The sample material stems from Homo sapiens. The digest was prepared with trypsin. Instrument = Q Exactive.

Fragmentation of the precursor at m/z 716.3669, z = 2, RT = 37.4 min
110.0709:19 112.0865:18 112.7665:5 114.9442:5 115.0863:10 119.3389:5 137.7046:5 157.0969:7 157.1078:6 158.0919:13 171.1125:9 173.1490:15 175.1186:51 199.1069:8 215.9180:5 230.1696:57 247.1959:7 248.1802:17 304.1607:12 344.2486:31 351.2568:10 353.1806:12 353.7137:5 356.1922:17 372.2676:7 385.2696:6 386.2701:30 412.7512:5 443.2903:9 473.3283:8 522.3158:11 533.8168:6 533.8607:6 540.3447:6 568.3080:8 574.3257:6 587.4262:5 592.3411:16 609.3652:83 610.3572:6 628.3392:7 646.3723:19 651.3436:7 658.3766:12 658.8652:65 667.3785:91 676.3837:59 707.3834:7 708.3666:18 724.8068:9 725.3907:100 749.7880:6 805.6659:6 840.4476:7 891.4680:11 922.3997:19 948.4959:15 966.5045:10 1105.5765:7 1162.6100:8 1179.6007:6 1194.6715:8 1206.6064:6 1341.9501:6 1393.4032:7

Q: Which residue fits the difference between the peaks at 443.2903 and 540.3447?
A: Observed 97.0544, residue mass 97.0528, matched to proline (P).

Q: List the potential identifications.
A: [+229.1629]-RGPS[+79.9663]PPASPTR (confidence 0.99)

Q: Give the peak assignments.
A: y1 (175.1186) | y6 (628.3392) | y7 (725.3907) | b1 (386.2701) | b2 (443.2903) | b3 (540.3447) | y1-H2O (157.1078) | y1-NH3 (158.0919) | y3-NH3 (356.1922) | y7-H2O (707.3834) | y7-NH3 (708.3666) | y9-H3PO4 (891.4680) | b4-H3PO4 (609.3652) | b5-H3PO4++ (353.7137) | p-H3PO4++ (667.3785) | int PT-CO (171.1125) | int PT (199.1069) | int PPAS (353.1806) | imm R-NH3 (112.0865) | cleaved tag (230.1696)

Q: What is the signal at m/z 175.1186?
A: m/z 175.1186 is identified as y1, representing the last residue (R), charge 1+.

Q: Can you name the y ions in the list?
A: y1, y6 and y7.

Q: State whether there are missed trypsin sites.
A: 1, after R1.

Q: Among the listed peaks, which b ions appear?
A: b1, b2 and b3.